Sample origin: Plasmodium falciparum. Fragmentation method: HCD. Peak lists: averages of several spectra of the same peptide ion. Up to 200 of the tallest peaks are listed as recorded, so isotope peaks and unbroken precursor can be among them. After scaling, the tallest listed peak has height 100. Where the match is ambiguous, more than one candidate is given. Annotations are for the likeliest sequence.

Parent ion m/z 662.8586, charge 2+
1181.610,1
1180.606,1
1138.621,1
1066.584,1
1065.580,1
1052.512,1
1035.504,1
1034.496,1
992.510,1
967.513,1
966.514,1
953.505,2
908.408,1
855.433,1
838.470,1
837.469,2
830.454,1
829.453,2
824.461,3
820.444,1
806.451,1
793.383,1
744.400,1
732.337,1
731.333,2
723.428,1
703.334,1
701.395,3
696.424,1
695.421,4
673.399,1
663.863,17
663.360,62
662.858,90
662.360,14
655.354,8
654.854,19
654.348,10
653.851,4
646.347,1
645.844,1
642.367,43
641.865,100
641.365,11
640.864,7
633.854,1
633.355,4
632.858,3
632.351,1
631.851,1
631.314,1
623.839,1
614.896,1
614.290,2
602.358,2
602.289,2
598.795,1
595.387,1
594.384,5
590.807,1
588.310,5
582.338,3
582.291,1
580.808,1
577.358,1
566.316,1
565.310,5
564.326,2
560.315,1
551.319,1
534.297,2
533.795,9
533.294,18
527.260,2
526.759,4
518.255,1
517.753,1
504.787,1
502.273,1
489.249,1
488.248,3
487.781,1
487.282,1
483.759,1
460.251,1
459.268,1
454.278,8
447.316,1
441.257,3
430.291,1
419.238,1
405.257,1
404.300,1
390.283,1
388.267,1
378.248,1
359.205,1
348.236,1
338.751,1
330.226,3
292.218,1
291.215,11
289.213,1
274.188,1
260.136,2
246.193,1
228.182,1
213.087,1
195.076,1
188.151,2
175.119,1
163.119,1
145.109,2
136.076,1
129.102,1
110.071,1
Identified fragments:
whole tag	145.109
b1+	260.136
y1-NH3+	274.188
y1+	291.215
y1+ isotope	292.218
b2+	359.205
y5++	419.238
y2-NH3+	430.291
y2+	447.316
a3+	460.251
y6++	483.759
b3+	488.248
b3+ isotope	489.249
b7++	517.753
b7++ isotope	518.255
y7++	533.294
y7++ isotope	533.795
y7++ 2nd isotope	534.297
y3-NH3+	577.358
y3+	594.384
y3+ isotope	595.387
b4+	602.289
precursor-H2O++	653.851
precursor-NH3++	654.348
precursor++	662.858
precursor++ isotope	663.360
precursor++ 2nd isotope	663.863
a5+	703.334
y4+	723.428
b5+	731.333
b5+ isotope	732.337
y5-NH3+	820.444
y5+	837.469
y5+ isotope	838.470
y6+	966.514
y6+ isotope	967.513
b7+	1034.496
b7+ isotope	1035.504
y7+	1065.580
y7+ isotope	1066.584
Peptide matches: {"[+144.1021]-DVENEFRK[+144.1021]": "confident"}
Calculated mass: 1323.7026 Da | Residues whose order the peaks leave open: none